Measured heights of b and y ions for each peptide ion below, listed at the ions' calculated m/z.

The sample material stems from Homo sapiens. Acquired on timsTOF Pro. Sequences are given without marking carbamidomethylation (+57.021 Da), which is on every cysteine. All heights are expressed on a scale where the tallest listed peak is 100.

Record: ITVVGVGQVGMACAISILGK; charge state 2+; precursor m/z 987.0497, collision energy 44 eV
215.139 <25%> [b2],
314.207 <35%> [b3],
317.218 <21%> [y3],
413.276 <23%> [b4],
430.302 <27%> [y4],
470.297 <68%> [b5],
517.334 <42%> [y5],
569.366 <56%> [b6],
626.387 <36%> [b7],
630.419 <35%> [y6],
701.456 <40%> [y7],
754.446 <81%> [b8],
853.514 <64%> [b9],
861.486 <26%> [y8],
910.536 <13%> [b10],
932.523 <15%> [y9],
1041.576 <14%> [b11],
1063.564 <35%> [y10],
1112.613 <29%> [b12],
1120.585 <92%> [y11],
1219.654 <51%> [y12],
1272.644 <6%> [b13],
1343.681 <13%> [b14],
1347.712 <22%> [y13],
1404.734 <100%> [y14],
1456.765 <7%> [b15],
1503.802 <20%> [y15],
1560.824 <5%> [y16],
1656.881 <11%> [b17],
1659.892 <11%> [y17]

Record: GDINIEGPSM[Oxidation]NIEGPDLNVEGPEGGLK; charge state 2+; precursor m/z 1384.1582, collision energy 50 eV
374.240 <100%> [y4],
513.267 <57%> [b5],
642.309 <57%> [b6],
786.399 <8%> [y8],
999.511 <54%> [y10],
1030.451 <66%> [b10],
1112.595 <48%> [y11],
1386.621 <71%> [b13]

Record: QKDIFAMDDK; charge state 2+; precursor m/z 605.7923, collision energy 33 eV
262.140 <82%> [y2],
508.207 <100%> [y4],
579.244 <37%> [y5],
726.313 <63%> [y6],
839.397 <49%> [y7],
954.424 <48%> [y8]

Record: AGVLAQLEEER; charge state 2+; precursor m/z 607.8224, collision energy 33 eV
304.162 <70%> [y2],
412.255 <54%> [b5],
562.247 <77%> [y4],
675.331 <100%> [y5],
803.389 <37%> [y6],
874.427 <69%> [y7],
987.511 <40%> [y8]

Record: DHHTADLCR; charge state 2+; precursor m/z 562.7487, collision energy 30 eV
390.152 <49%> [b3],
448.234 <16%> [y3],
563.261 <57%> [y4],
634.298 <47%> [y5],
735.345 <100%> [y6],
872.404 <55%> [y7]

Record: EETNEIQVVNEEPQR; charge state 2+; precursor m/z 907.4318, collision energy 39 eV
400.230 <76%> [y3],
474.183 <25%> [b4],
603.226 <48%> [b5],
658.315 <24%> [y5],
716.310 <23%> [b6],
772.358 <37%> [y6],
844.368 <39%> [b7],
871.427 <100%> [y7],
943.437 <9%> [b8],
970.495 <28%> [y8],
1098.554 <26%> [y9],
1156.548 <44%> [b10],
1211.638 <26%> [y10],
1414.633 <19%> [b12]

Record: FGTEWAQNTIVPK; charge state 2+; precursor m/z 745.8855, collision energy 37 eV
244.166 <65%> [y2],
343.234 <64%> [y3],
435.187 <52%> [b4],
621.267 <45%> [b5],
671.409 <64%> [y6],
692.304 <68%> [b6],
799.467 <64%> [y7],
820.362 <71%> [b7],
870.504 <30%> [y8],
1056.584 <100%> [y9],
1148.537 <43%> [b10],
1185.626 <71%> [y10],
1247.605 <75%> [b11],
1343.695 <17%> [y12]

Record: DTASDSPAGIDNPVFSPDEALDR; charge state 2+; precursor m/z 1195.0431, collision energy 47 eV
403.230 <100%> [y3],
603.310 <45%> [y5],
745.300 <58%> [b8],
815.389 <17%> [y7],
902.421 <81%> [y8],
915.405 <40%> [b10],
1049.490 <66%> [y9],
1474.681 <66%> [y13]

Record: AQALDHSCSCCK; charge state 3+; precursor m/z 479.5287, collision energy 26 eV
271.140 <33%> [b3],
307.143 <32%> [y2],
401.138 <22%> [y6(2+)],
467.174 <50%> [y3],
469.668 <100%> [y7(2+)],
527.181 <37%> [y8(2+)],
554.206 <60%> [y4],
583.723 <77%> [y9(2+)],
619.242 <59%> [y10(2+)],
683.271 <22%> [y11(2+)],
714.237 <48%> [y5],
801.269 <73%> [y6],
938.328 <54%> [y7],
1053.355 <15%> [y8],
1166.439 <3%> [y9]

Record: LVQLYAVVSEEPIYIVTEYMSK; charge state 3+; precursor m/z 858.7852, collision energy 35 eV
341.218 <100%> [b3],
454.302 <60%> [b4],
528.249 <47%> [y4],
617.366 <46%> [b5],
657.291 <42%> [y5],
672.349 <75%> [y11(2+)],
688.403 <42%> [b6],
758.339 <87%> [y6],
787.471 <60%> [b7],
857.407 <53%> [y7],
886.540 <68%> [b8],
943.976 <82%> [y16(2+)],
970.491 <53%> [y8],
973.572 <56%> [b9],
1061.027 <83%> [y18(2+)],
1133.555 <47%> [y9],
1231.657 <34%> [b11],
1246.639 <30%> [y10],
1328.710 <33%> [b12],
1343.692 <29%> [y11]

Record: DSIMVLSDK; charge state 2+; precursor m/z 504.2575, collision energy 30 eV
262.140 <18%> [y2],
316.150 <28%> [b3],
349.172 <46%> [y3],
462.256 <45%> [y4],
546.259 <16%> [b5],
561.324 <100%> [y5],
692.365 <46%> [y6],
805.449 <23%> [y7]